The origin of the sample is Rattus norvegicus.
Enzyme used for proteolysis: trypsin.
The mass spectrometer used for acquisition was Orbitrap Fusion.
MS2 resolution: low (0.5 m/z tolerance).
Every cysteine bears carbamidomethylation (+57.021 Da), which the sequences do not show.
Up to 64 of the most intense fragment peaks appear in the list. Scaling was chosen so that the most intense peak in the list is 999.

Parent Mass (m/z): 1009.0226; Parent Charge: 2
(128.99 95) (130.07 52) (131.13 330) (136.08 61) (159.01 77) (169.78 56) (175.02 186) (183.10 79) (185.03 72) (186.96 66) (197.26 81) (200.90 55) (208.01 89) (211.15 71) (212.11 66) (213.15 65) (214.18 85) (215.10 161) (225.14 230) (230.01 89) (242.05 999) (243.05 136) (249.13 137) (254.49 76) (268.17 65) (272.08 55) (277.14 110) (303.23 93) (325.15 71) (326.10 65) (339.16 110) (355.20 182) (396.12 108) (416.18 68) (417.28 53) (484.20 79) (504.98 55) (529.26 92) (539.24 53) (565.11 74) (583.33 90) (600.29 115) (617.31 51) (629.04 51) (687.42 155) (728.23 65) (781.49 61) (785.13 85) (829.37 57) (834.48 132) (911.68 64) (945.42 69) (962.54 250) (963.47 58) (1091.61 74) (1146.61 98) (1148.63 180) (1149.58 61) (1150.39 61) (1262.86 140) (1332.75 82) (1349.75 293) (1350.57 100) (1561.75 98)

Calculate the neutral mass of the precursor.
The calculation (m/z − 1.00728) × 2 returns 2016.031 Da.

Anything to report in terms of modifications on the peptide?
No modifications to list.

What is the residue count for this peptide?
18 residues.

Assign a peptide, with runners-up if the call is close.
LQITPDSNGEQFSALIQR - firm

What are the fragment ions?
* 175.02 = y1
* 214.18 = a2
* 225.14 = b2-NH3
* 242.05 = b2
* 303.23 = y2
* 355.20 = b3
* 416.18 = y3
* 529.26 = y4
* 583.33 = y5-NH3
* 600.29 = y5
* 687.42 = y6
* 781.49 = y14++
* 834.48 = y7
* 945.42 = y8-NH3
* 962.54 = y8
* 963.47 = y8 M+1
* 1091.61 = y9
* 1148.63 = y10
* 1149.58 = y10 M+1
* 1262.86 = y11
* 1332.75 = y12-NH3
* 1349.75 = y12
* 1350.57 = y12 M+1
* 1561.75 = y14

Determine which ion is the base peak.
The peak at m/z 242.05 comes from b2, that is, the first 2 residues (LQ), charge 1+.

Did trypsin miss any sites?
Zero missed sites.

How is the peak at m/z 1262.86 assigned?
m/z 1262.86 represents y11, namely the last 11 residues (NGEQFSALIQR), charge 1+.

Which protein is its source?
HECT-type E3 ubiquitin transferase (Nedd4l, A0A0G2JUY1), residues 581 to 598.